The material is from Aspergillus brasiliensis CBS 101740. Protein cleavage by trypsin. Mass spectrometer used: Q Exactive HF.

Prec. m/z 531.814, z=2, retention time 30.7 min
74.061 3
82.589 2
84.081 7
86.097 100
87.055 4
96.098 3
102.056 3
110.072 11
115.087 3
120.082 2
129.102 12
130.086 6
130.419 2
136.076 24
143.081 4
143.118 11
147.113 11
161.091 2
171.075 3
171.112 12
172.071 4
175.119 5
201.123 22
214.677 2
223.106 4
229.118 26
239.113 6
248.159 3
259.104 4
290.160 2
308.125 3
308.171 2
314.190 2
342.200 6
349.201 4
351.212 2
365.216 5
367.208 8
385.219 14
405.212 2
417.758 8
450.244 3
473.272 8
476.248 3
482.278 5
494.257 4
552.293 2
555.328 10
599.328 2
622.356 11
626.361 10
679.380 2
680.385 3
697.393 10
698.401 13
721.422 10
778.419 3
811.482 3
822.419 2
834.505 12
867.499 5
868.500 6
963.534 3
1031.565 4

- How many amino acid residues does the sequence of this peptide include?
  Number of residues: 9.

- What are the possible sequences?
  * VELVKEFAK 99%

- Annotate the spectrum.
  147.113 [y1]; 365.216 [y3]; 494.257 [y4]; 622.356 [y5]; 721.422 [y6]; 834.505 [y7]; 417.758 [y7^2]; 963.534 [y8]; 482.278 [y8^2]; 229.118 [b2]; 342.200 [b3]; 698.401 [b6]; 129.102 [y1-H2O]; 130.086 [y1-NH3]; 476.248 [y4-H2O]; 473.272 [y8-H2O^2]; 680.385 [b6-H2O]; 450.244 [b8-NH3^2]; 201.123 [a2]; 405.212 [int KEF]; 84.081 [imm K-NH3]; 86.097 [imm L/I]; 102.056 [imm E]; 120.082 [imm F]
Probably co-isolated: IGNSTSYGLAAGIHTK, 3+, precursor 530.61. Ions: 171.112 [b2]; 248.159 [y2]; 385.219 [y3]; 626.361 [y6]; 697.393 [y7]; 867.499 [y9]